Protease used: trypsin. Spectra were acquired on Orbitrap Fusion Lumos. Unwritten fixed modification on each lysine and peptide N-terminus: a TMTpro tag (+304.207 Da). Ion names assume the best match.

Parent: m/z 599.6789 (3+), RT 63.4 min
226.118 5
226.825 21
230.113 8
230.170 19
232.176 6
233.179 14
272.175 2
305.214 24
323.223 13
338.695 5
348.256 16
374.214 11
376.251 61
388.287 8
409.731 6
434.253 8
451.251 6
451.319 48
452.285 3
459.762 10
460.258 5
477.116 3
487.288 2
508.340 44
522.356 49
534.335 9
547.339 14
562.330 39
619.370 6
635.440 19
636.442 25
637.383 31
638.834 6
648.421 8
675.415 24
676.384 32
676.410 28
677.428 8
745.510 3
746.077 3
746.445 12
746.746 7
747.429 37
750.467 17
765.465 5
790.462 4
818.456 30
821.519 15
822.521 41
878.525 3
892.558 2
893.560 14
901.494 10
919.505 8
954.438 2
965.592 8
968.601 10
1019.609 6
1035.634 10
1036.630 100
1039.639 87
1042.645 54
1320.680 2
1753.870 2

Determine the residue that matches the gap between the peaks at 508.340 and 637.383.
Gap: 129.043 | Match: glutamate (E) | Residue mass: 129.043

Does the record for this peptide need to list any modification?
The answer is yes: deamidation on Q1.

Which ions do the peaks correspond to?
305.214: whole tag
434.253: b1
451.319: y1
508.340: y2
547.339: b2
619.370: y3-H2O
637.383: y3
676.384: b3
750.467: y4
790.462: a5
818.456: b5
878.525: y5
901.494: b6-H2O
919.505: b6

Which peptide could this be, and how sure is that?
Q(+0.98)LEAATQLEGK 0.99

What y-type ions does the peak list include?
y1, y2, y3, y4 and y5.

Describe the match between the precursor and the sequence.
Calc. m/z 599.6798, error -1.6 ppm.

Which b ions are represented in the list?
b1, b2, b3, b5 and b6.